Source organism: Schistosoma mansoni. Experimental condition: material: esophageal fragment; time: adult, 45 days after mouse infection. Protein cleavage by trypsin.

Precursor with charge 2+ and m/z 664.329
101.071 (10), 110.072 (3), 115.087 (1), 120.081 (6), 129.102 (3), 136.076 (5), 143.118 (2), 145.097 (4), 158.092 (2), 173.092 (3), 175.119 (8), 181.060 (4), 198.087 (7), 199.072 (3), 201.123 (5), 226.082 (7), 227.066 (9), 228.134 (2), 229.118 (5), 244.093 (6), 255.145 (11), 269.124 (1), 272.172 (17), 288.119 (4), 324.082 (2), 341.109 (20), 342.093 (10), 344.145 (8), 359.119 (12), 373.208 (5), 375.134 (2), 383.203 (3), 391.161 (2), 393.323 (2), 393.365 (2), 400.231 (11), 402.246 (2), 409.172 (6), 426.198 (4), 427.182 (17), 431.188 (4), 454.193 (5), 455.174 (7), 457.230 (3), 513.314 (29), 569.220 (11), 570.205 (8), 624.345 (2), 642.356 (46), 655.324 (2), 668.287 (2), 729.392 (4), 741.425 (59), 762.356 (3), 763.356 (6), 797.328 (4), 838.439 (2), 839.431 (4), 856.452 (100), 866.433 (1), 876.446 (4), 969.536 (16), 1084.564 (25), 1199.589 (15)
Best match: QDDIDVEIQPR
Assignment confidence: 99%
Alternative assignments: nothing close
Calculated mass: 1326.6416 Da | Matched intensity: 81% | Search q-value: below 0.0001 | Precursor neutral mass: 1326.643 Da | Order not fixed by the main ion series: none
Marked peaks: a1 at 101.071 | y1-NH3 at 158.092 | y1 at 175.119 | int(DI-CO) at 201.123 | b2-H2O at 226.082 | b2-NH3 at 227.066 | int(DI) at 229.118 | b2 at 244.093 | y2-NH3 at 255.145 | y2 at 272.172 | b3-H2O at 341.109 | b3-NH3 at 342.093 | int(DDI) at 344.145 | b3 at 359.119 | y3-NH3 at 383.203 | y3 at 400.231 | b4-H2O at 454.193 | b4-NH3 at 455.174 | int(IDVE) at 457.230 | y4 at 513.314 | b5-H2O at 569.220 | b5-NH3 at 570.205 | y5-H2O at 624.345 | y5 at 642.356 | prec-H2O++ at 655.324 | b6-H2O at 668.287 | y6 at 741.425 | b7-H2O at 797.328 | y7-H2O at 838.439 | y7-NH3 at 839.431 | y7 at 856.452 | y8 at 969.536 | y9 at 1084.564 | y10 at 1199.589